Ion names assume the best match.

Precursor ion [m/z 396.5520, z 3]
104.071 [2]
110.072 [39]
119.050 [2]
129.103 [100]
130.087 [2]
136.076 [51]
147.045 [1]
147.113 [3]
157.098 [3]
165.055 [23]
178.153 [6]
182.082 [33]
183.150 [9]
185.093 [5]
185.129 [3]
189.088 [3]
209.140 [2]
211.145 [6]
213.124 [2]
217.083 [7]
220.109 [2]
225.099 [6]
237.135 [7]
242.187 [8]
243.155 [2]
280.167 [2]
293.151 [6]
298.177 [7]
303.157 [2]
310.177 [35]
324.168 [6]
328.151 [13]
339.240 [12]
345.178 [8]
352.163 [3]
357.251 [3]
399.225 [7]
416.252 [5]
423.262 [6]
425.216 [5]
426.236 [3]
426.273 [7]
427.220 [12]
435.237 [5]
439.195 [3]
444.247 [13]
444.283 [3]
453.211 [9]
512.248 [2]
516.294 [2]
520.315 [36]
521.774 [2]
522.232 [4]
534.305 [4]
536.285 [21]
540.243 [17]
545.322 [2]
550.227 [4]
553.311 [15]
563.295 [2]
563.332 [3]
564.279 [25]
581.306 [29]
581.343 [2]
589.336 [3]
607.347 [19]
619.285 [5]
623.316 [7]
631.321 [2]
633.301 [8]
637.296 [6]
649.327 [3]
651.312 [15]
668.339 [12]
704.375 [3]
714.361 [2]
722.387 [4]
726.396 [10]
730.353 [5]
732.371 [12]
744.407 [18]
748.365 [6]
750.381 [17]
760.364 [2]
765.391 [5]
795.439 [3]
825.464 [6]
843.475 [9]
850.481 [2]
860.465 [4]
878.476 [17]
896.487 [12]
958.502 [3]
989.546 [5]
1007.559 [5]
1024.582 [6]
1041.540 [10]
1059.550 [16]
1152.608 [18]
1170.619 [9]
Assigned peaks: 182.082 is y1; 310.177 is y2; 423.262 is y3; 520.315 is y4; 607.347 is y5; 744.407 is y6; 843.475 is y7; 958.502 is y8; 1059.550 is y9; 345.178 is b3; 444.247 is b4; 581.306 is b5; 668.339 is b6; 765.391 is b7; 878.476 is b8; 293.151 is y2-17; 589.336 is y5-18; 726.396 is y6-18; 825.464 is y7-18; 1041.540 is y9-18; 213.124 is b2-17; 328.151 is b3-17; 426.236 is b4-18; 427.220 is b4-17; 563.295 is b5-18; 564.279 is b5-17; 651.312 is b6-17; 748.365 is b7-17; 860.465 is b8-18; 989.546 is b9-17; 416.252 is a4; 553.311 is a5; 850.481 is a8; 157.098 is int. SP-28; 183.150 is int. PL-28; 185.093 is int. SP; 189.088 is int. TD-28; 209.140 is int. VH-28; 211.145 is int. PL; 217.083 is int. TD; 225.099 is int. HS; 237.135 is int. VH; 242.187 is int. LK; 280.167 is int. SPL-18; 298.177 is int. SPL; 324.168 is int. VHS; 339.240 is int. PLK; 352.163 is int. DVH; 426.273 is int. SPLK; 435.237 is int. HSPL; 439.195 is int. DVHS; 453.211 is int. TDVH; 110.072 is imm. H; 136.076 is imm. Y
Matches:
1) KTDVHSPLKY - 99%
Precursor error: -0.4 ppm
Bonds covered: 9 of 9
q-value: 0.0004
Protein match: Membrane metallo-endopeptidase-like 1 (MMEL1, Q495T6)
Protein's organism: Homo sapiens

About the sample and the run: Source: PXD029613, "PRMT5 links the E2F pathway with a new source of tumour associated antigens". Derived from Homo sapiens. Sample details: strain: HCT116; material: colon cancer cells. The analysis was done without digesting the sample with a protease. Spectra were acquired on Orbitrap Fusion Lumos.